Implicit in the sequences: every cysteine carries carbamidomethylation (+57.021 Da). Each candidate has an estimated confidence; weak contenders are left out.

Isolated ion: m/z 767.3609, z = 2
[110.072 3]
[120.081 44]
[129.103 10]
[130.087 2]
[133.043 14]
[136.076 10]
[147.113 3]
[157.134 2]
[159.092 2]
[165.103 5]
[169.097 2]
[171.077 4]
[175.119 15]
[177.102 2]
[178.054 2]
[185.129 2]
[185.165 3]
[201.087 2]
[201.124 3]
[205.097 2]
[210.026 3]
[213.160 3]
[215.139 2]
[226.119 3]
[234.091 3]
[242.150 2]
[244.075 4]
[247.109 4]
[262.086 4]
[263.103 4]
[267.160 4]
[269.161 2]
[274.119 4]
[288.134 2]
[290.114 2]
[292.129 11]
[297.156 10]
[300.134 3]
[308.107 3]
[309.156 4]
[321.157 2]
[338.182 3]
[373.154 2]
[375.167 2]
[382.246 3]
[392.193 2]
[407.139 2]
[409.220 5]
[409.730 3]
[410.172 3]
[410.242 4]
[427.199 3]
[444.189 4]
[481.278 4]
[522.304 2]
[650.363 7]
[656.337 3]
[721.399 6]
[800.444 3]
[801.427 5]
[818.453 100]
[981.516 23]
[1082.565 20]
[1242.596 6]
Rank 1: SGFCTYPAGAIAYR (0.99)
Mods: only the fixed ones
Formula: C69H100N18O20S
Mass error: -0.6 ppm
Cleavages seen: 10 of 13
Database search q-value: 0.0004
Neutral mass: 1532.707 Da
Fragment ions: 120.081 -> immonium F; 133.043 -> immonium C(cam); 136.076 -> immonium Y; 157.134 -> int. AI-28; 169.097 -> int. PA; 175.119 -> y1; 177.102 -> int. GF-28; 185.129 -> int. AI; 205.097 -> int. GF; 226.119 -> int. PAG; 234.091 -> int. CT-28; 242.150 -> int. GAI; 244.075 -> int. CT-18; 262.086 -> int. CT; 274.119 -> b3-18; 292.129 -> b3; 297.156 -> int. PAGA; 308.107 -> int. FC; 321.157 -> y2-17; 338.182 -> y2; 392.193 -> y3-17; 409.220 -> y3; 409.730 -> y8^2; 410.242 -> int. PAGAI; 481.278 -> int. PAGAIA; 522.304 -> y4; 650.363 -> y6; 721.399 -> y7; 801.427 -> y8-17; 818.453 -> y8; 981.516 -> y9; 1082.565 -> y10; 1242.596 -> y11

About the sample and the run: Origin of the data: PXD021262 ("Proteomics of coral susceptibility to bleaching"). Experimental condition: organism: Montipora capitata; material: coral tissue and skeletal matrix. The digesting enzyme was trypsin. Peptides were fragmented with HCD and the spectra were recorded on Q Exactive.